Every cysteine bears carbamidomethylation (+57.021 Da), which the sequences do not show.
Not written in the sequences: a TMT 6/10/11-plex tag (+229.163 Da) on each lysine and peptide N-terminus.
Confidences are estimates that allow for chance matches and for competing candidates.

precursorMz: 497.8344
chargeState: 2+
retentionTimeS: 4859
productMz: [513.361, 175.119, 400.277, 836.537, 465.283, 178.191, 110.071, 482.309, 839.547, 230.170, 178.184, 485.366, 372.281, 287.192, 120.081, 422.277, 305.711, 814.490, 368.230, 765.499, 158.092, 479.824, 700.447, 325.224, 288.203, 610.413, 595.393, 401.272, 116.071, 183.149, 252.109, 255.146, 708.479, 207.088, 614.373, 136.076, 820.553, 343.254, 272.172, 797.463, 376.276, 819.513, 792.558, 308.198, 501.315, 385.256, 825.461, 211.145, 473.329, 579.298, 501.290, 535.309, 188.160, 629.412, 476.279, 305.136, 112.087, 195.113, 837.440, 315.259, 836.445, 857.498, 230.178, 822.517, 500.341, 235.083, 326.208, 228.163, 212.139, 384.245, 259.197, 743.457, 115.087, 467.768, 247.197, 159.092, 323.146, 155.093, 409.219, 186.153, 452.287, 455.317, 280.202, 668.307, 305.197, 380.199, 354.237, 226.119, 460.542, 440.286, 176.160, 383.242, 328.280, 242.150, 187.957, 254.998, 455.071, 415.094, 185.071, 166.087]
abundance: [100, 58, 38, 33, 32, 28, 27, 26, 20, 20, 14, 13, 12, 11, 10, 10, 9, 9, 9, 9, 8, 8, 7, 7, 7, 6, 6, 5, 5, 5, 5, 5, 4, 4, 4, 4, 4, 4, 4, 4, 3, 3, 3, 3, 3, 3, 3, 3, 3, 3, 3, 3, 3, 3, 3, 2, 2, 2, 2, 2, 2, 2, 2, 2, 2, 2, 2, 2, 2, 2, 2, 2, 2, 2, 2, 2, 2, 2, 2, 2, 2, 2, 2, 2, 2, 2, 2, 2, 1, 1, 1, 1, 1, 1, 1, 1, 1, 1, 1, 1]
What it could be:
#1 GLLPPLR (confidence 0.50)
#2 GILPPLR (confidence 0.50)
I/L variants: identical fragment masses.
Observed mass: 993.654 Da
Peaks accounted for for the first candidate: y1 +R at 175.119 | y2 +L at 288.203 | y3 +P at 385.256 | y4 +P at 482.309 | y5 +L at 595.393 | y6 +L at 708.479 | b1 +G at 287.192 | b2 +L at 400.277 | b3 +L at 513.361 | b4 +P at 610.413 | b6 +PL at 820.553 | y1-17 at 158.092 | y3-17 at 368.230 | y4-17 at 465.283 | a1 at 259.197 | a2 at 372.281 | a3 at 485.366 | a6 at 792.558 | internal LP-28 at 183.149 | internal PP at 195.113 | internal LP at 211.145 | internal LPP at 308.198 | Imm-R-17 at 112.087 | tag ion at 230.170

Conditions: organism=Homo sapiens. Digest: trypsin. How were the spectra acquired? On Q Exactive, using HCD.